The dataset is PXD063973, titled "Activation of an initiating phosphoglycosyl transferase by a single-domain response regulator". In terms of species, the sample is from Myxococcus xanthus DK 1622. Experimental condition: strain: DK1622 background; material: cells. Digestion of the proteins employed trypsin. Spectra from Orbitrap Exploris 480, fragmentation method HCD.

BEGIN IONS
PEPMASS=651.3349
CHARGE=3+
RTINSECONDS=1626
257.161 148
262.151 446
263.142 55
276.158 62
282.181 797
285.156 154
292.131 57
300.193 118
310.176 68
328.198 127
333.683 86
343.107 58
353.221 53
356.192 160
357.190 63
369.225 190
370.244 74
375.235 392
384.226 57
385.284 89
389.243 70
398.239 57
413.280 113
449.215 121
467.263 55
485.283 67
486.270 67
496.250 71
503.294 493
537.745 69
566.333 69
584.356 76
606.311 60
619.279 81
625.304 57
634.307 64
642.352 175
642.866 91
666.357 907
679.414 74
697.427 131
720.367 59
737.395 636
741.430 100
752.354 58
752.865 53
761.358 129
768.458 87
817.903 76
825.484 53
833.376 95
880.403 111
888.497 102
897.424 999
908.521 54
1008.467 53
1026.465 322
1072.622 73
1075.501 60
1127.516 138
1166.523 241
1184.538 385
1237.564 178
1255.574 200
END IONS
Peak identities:
262.15 → y2
375.24 → y3
503.29 → y4
666.36 → y5
333.68 → y5^2
737.40 → y6
897.42 → y7
449.22 → y7^2
1026.47 → y8
1127.52 → y9
1184.54 → y10
1255.57 → y11
300.19 → b3
413.28 → b4
697.43 → b8
768.46 → b9
825.48 → b10
485.28 → y4-H2O
486.27 → y4-NH3
720.37 → y6-NH3
880.40 → y7-NH3
1008.47 → y8-H2O
1166.52 → y10-H2O
1237.56 → y11-H2O
761.36 → y15-H2O^2
817.90 → y16-H2O^2
282.18 → b3-H2O
566.33 → b7-H2O
679.41 → b8-H2O
908.52 → b11-H2O
385.28 → a4
285.16 → int(IGGG)
292.13 → int(YQ)
Best candidate: VTVIGGGLAGTEC[Carbamidomethyl]AYQLSR
Match confidence: 99%
Close rivals: nothing close
PTMs: carbamidomethylation on C13
Chemical formula: C83H138N24O28S
Matched intensity: 75%
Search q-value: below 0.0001
Protein: Methylenetetrahydrofolate--tRNA-(uracil-5-)-methyltransferase TrmFO (trmFO, Q9S449)
Taxon: Myxococcus xanthus
Stretches of unproven order: V1-V3, G5-L8, S18-R19